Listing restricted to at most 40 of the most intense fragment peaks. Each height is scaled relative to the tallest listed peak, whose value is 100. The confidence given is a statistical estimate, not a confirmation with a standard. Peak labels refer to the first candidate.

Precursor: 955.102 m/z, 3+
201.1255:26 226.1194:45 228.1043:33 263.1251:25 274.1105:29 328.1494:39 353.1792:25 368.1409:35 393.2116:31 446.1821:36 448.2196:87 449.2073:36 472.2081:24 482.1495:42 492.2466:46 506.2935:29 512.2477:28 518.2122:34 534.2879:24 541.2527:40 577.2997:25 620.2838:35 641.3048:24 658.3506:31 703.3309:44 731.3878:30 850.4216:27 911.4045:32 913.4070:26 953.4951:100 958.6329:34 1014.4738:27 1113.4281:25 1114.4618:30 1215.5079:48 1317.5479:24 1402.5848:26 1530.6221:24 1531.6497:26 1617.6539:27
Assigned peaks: 620.28 -> y5, 911.40 -> y7 +YQ, 1402.58 -> y12, 1530.62 -> y13 +Q, 1617.65 -> y14 +S, 201.13 -> b2 +SI, 492.25 -> b5 +FSG, 850.42 -> b9
Peptide candidates:
- SIFSGIGSTAEPVSQSTTSDYQWDGSR: 90%
PTMs: none; Chemical formula: C122H183N33O47; Calculated monoisotopic mass: 2862.2944 Da; Explained intensity: 18%; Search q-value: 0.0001; Protein: Protein LYRIC (Mtdh, Q9Z1W6); Location: 343-369; Species: Rattus norvegicus; Observed mass: 2862.284 Da

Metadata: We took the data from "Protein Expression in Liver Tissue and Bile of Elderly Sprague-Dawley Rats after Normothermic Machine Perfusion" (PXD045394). The sample material stems from Rattus norvegicus. Protease: trypsin. Instrument used: impact II.